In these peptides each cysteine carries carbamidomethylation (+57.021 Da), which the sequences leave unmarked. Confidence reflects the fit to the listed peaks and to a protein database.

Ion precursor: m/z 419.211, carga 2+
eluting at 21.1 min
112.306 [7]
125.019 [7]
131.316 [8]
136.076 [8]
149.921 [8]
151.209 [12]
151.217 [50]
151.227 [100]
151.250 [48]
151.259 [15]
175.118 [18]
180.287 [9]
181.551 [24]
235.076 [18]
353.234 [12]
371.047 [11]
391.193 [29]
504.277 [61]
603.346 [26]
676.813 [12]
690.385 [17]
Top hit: M(+15.99)SVLTDR
Estimated probability: 99%
Modifications: oxidation on M1; Monoisotopic mass: 836.4062 Da; Bond coverage: 5 of 6; Measured neutral mass: 836.407 Da; Order not fixed by the main ion series: T5-D6
Assigned peaks: y1 = 175.118, b2 = 235.076, y3 = 391.193, y4 = 504.277, y5 = 603.346, y6 = 690.385

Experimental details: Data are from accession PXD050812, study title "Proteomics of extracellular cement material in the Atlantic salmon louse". This sample is of Lepeophtheirus salmonis origin. The study characterises major vault protein paralogues in the salmon louse and their expression across tissues. A single gel band at about 100 kDa from cement of adult female lice was analysed by proteomics to identify the protein. Sample conditions: material: cement (egg string material); time: adult female; extract: SDS-PAGE gel band at 100 kDa. The protein sample was treated with trypsin for digestion. The peptide ions were fragmented by HCD; the mass spectrometer was Orbitrap Eclipse.